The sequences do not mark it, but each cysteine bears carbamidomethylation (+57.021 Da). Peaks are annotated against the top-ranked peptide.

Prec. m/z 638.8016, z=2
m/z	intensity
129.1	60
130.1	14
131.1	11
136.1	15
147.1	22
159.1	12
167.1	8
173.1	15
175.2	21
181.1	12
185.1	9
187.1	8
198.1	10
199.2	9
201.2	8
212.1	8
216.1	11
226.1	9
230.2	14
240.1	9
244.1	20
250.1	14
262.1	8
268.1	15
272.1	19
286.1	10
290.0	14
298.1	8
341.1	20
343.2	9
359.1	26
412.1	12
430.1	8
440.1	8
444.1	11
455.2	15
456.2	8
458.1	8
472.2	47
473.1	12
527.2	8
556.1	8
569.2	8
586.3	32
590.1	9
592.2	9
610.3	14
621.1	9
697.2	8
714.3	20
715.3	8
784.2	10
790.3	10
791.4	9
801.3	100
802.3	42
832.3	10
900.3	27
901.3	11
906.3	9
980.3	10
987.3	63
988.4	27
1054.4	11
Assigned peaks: 801.3 y7, 987.3 y9, 472.2 y4, 802.3 y7 M+1, 586.3 y5, 900.3 y8, 988.4 y9 M+1, 175.2 y1, 714.3 y6, 455.2 y4-NH3, 290.0 b2, 473.1 y4 M+1, 901.3 y8 M+1, 569.2 y5-NH3, 715.3 y6 M+1, 458.1 b4-H2O, 262.1 a2
Potential peptides:
1. ECSVSQNPSIR 0.99
Mods: only the fixed ones
Formula: C50H85N17O20S
Calculated monoisotopic mass: 1275.5877 Da
Precursor error: +0.7 ppm
Measured neutral mass: 1275.589 Da
Order not fixed by the main ion series: E1-C2, P8-I10

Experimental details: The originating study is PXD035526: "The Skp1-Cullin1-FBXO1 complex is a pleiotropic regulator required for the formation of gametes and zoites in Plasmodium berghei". Species of origin: Plasmodium berghei anka. Fragment tolerance: 0.5 m/z.